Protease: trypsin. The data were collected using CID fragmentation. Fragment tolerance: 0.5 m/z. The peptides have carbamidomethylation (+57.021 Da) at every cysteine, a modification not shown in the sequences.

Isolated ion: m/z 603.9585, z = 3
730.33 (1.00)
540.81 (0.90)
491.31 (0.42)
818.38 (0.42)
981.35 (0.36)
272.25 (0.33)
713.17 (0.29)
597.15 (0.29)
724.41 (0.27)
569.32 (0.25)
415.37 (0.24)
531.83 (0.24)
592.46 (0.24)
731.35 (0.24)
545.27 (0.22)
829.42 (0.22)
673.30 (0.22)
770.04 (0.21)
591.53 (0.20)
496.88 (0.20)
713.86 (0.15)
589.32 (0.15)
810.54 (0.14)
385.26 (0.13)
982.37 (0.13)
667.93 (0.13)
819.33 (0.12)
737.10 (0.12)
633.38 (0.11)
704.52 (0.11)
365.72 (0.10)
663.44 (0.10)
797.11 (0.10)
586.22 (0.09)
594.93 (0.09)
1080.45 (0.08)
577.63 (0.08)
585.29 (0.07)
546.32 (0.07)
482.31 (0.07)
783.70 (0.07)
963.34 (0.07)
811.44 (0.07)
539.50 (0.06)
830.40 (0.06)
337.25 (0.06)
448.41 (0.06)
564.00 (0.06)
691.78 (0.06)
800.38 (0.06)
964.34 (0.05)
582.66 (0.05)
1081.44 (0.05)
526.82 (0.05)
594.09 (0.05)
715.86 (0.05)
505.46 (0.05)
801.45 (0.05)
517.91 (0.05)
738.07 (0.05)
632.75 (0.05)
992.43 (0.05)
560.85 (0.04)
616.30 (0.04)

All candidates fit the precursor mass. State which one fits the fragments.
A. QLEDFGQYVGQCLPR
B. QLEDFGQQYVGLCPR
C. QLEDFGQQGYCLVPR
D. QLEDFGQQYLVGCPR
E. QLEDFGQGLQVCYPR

Best fit: A
The matched b and y ions number 17 for A, 8 for B, 7 for C, 7 for D and 8 for E.

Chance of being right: 0.99
Annotated peaks:
mz,ion
272.25,y2
337.25,y5++
365.72,y6++
385.26,y3
415.37,y7++
482.31,b8-H2O++
491.31,b8++
496.88,y8++
531.83,b9-H2O++
540.81,b9++
545.27,y4
546.32,y4 isotope
569.32,b10++
589.32,y10++
616.30,b5-NH3
633.38,b11++ or b5
673.30,y5
704.52,b12-H2O++
713.17,b12++
730.33,y6
731.35,y6 isotope
770.04,b13++
800.38,b7-H2O
818.38,b7 or b14++
829.42,y7
830.40,y7 isotope
981.35,b8
982.37,b8 isotope
992.43,y8
1080.45,b9
1081.44,b9 isotope